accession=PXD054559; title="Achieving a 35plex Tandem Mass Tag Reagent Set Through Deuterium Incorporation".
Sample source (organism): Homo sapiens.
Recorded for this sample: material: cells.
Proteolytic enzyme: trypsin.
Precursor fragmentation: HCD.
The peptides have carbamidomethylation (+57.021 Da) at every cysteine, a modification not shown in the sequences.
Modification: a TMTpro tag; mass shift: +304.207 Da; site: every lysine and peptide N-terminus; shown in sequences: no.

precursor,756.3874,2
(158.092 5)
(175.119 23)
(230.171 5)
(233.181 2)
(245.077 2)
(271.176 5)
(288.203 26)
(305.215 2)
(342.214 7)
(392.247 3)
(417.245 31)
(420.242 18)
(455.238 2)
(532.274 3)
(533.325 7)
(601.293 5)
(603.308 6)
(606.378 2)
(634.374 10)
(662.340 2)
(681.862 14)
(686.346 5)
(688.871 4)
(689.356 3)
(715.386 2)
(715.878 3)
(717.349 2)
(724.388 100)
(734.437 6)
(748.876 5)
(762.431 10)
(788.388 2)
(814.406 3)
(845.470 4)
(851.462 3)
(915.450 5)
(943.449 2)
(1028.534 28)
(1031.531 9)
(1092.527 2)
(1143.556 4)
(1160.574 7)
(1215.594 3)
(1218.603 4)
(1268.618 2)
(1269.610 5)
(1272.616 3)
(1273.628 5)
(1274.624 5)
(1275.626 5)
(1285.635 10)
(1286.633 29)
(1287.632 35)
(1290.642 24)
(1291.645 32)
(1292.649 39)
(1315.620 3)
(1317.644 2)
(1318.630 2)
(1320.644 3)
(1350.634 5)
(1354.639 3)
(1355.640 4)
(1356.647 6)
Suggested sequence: DLTQM[+15.9949]ADELR (confidence 0.99)
Modified residues: oxidation on M5
Molecular formula: C56[13C]7H107N15[15N]2O23S
Precursor error: -1.3 ppm
Bonds covered: 9 of 9
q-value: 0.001
From protein: N-alpha-acetyltransferase 10 (NAA10, P41227)
Protein positions: 150-159
Organism: Homo sapiens
Precursor neutral mass: 1510.760 Da
Order taken from the database: none
Matched peaks: 724.39 -> p-CH4SO++, 417.25 -> y3, 1028.53 -> y9-CH4SO, 288.20 -> y2, 175.12 -> y1, 420.24 -> b1, 762.43 -> b4, 634.37 -> b3, 1031.53 -> b7-CH4SO, 1160.57 -> b8-CH4SO, 533.33 -> b2, 603.31 -> y5, 734.44 -> a4, 158.09 -> y1-NH3, 915.45 -> y8-CH4SO, 686.35 -> y6-CH4SO, 271.18 -> y2-NH3, 845.47 -> b5-CH4SO, 392.25 -> a1, 532.27 -> y4, 814.41 -> y7-CH4SO, 606.38 -> a3, 305.22 -> tag ion, 1092.53 -> y9